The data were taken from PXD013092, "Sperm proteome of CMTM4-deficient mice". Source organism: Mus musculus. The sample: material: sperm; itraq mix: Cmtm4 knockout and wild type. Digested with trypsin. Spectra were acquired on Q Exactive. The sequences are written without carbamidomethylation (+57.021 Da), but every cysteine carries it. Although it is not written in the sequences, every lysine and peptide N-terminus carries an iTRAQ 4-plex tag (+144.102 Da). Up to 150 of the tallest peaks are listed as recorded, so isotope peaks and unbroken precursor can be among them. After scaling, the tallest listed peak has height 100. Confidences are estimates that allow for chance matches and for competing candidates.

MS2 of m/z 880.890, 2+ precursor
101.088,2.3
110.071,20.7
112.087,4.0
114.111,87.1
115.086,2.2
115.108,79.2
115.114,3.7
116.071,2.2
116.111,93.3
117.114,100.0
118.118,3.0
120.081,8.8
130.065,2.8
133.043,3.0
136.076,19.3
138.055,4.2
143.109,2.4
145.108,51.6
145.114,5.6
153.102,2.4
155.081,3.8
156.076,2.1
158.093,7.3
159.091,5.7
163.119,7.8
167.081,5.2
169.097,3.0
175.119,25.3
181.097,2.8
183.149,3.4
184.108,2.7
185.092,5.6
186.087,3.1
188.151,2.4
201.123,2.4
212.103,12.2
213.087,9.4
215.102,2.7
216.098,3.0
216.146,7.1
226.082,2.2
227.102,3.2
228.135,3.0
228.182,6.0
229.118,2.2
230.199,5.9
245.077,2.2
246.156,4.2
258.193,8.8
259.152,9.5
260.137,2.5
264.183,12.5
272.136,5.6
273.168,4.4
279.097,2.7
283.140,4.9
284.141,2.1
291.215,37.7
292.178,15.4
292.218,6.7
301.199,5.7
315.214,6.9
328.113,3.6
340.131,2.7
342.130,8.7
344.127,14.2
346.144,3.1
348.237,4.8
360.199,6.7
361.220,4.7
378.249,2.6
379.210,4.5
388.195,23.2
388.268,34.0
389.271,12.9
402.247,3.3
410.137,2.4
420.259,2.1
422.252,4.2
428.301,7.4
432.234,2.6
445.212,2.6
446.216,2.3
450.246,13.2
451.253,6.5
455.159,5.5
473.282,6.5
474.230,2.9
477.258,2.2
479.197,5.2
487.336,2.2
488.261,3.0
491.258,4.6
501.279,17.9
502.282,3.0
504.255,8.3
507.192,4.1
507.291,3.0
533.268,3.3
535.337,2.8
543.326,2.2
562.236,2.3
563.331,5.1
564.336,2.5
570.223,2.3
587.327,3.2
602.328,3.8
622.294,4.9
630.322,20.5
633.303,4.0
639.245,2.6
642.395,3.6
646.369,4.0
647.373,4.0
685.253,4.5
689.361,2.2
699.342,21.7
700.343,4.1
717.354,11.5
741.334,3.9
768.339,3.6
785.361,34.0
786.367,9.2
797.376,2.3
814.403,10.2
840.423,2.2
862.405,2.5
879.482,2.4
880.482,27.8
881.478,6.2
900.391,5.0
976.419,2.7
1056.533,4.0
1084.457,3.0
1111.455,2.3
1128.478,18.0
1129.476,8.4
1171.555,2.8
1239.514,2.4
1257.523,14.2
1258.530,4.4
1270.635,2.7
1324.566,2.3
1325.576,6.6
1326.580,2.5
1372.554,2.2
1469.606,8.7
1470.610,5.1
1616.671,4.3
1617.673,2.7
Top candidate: FPDEPMDYMTTNR
Estimated confidence: secure
Other possibilities: none
PTMs: only the fixed ones; Calculated monoisotopic mass: 1759.7667 Da; Intensity explained: 52%; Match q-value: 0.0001; Protein match: Predicted gene 15229 (Gm15229, A0ABJ3HNY8); Protein positions: 366-378; Species: Mus musculus; Neutral mass: 1759.765 Da; Residues whose order the peaks leave open: P5-M6, T10-N12
Fragment ions: immonium R-NH3 = 112.087; reporter ion = 114.111; reporter ion = 115.108; reporter ion = 115.114; reporter ion = 116.111; reporter ion = 117.114; reporter ion iso1 = 118.118; immonium F = 120.081; immonium Y = 136.076; whole tag = 145.108; y(1)-NH3 = 158.093; y(1) = 175.119; a(1) = 264.183; y(2)-NH3 = 272.136; b(1) = 292.178; internal-PDE = 342.130; internal-PMD = 344.127; internal-MDY = 410.137; y(4)-NH3 = 474.230; y(4) = 491.258; b(3) = 504.255; internal-PMDY = 507.192; internal-PDEPM = 570.223; y(5) = 622.294; b(4) = 633.303; internal-PDEPMD = 685.253; y(6)-NH3 = 768.339; y(6) = 785.361; y(6) iso1 = 786.367; y(7) = 900.391; b(7) = 976.419; y(9)-NH3 = 1111.455; y(9) = 1128.478; y(9) iso1 = 1129.476; y(10)-H2O = 1239.514; y(10) = 1257.523; y(10) iso1 = 1258.530; y(11) = 1372.554; y(12) = 1469.606; y(12) iso1 = 1470.610